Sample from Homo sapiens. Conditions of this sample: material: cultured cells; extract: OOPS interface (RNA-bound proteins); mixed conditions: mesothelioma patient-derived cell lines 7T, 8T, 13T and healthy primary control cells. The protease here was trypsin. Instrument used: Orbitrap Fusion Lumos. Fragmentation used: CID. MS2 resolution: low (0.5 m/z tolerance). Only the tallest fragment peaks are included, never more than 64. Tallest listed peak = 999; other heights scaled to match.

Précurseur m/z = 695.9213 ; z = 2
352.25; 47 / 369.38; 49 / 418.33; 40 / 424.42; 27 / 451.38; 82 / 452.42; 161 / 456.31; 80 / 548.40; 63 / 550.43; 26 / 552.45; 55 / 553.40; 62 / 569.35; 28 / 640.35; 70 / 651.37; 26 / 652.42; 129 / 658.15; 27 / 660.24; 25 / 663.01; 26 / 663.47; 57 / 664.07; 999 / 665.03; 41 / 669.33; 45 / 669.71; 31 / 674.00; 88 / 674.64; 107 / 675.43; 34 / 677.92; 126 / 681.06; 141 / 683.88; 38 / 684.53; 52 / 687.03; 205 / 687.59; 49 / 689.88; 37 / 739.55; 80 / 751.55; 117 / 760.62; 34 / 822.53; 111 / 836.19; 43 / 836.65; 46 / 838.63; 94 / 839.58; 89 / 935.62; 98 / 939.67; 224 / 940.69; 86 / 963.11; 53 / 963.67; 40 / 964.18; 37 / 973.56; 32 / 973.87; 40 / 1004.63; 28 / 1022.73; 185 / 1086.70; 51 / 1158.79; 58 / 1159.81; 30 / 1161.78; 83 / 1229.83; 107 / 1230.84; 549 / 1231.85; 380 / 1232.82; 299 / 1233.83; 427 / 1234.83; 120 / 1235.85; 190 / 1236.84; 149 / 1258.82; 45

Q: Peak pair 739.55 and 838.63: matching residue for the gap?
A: Spacing 99.08 -> valine (V), residue mass 99.07.

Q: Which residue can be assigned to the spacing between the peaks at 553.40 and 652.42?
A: A difference of 99.02 is observed; it matches valine (V), residue mass 99.07.

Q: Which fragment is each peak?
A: 369.38 [y3], 456.31 [y4], 569.35 [y5], 739.55 [y7], 838.63 [y8], 939.67 [y9], 452.42 [b1], 553.40 [b2], 652.42 [b3], 751.55 [b4], 822.53 [b5], 935.62 [b6], 1022.73 [b7], 352.25 [y3-NH3], 552.45 [y5-NH3], 1004.63 [b7-H2O], 424.42 [a1], 687.03 [prec-H2O(2+)], 940.69 [y9 13C]

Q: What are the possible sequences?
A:
  [TMTpro]-FTVVAISPPR - 99%

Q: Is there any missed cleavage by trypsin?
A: No site was missed.

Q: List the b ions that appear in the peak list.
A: b1, b2, b3, b4, b5, b6 and b7.

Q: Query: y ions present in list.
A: y3, y4, y5, y7, y8 and y9.